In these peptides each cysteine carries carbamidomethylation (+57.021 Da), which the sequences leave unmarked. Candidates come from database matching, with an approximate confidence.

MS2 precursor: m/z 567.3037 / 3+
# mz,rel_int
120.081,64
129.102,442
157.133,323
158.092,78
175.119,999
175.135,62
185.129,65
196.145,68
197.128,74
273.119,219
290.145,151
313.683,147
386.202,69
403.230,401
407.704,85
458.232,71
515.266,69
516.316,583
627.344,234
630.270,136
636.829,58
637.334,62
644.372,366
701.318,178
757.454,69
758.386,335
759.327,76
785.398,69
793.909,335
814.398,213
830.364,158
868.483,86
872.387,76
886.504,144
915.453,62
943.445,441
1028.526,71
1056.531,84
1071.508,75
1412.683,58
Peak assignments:
- y1 +R, 175.119
- y2 +D, 290.145
- y3 +L, 403.230
- y4 +I, 516.316
- y5 +Q, 644.372
- y6 +L, 757.454
- y7 +E, 886.504
- y10 2+ +RDD, 636.829
- y12 2+ +KD, 758.386
- y13 2+ +A, 793.909
- b2 +LA, 185.129
- b7, 814.398
- b7 2+, 407.704
- b8 +E, 943.445
- b9 +L, 1056.531
- y1-NH3, 158.092
- y2-NH3, 273.119
- y3-NH3, 386.202
- y5-NH3, 627.344
- y5-H2O 2+, 313.683
- y7-H2O, 868.483
- y13-NH3 2+, 785.398
- a2, 157.133
- a8, 915.453
- y10 2+ isotope, 637.334
Best match: LAKDRDDELQILDR
Probability: 0.99
Mods: none
Chemical formula: C71H122N22O26
Calculated mass: 1698.8901 Da
Precursor error: -0.5 ppm
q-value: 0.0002
Observed mass: 1698.889 Da
Order not fixed by the main ion series: K3-D4, R5-D7

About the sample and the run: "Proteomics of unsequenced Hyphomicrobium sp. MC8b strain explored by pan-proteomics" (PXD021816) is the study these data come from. The sample was sourced from Hyphomicrobium sp. MC8b. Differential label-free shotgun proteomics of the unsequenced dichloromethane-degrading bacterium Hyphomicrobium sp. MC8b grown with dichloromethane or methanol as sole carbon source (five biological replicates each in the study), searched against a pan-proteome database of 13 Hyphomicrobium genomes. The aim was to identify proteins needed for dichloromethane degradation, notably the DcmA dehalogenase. Recorded for this sample: strain: MC8b; material: cells; medium: mineral minimal medium; time: exponential phase; genome: PRJEB40967. The enzyme used for digestion was trypsin. The instrument was Q Exactive HF.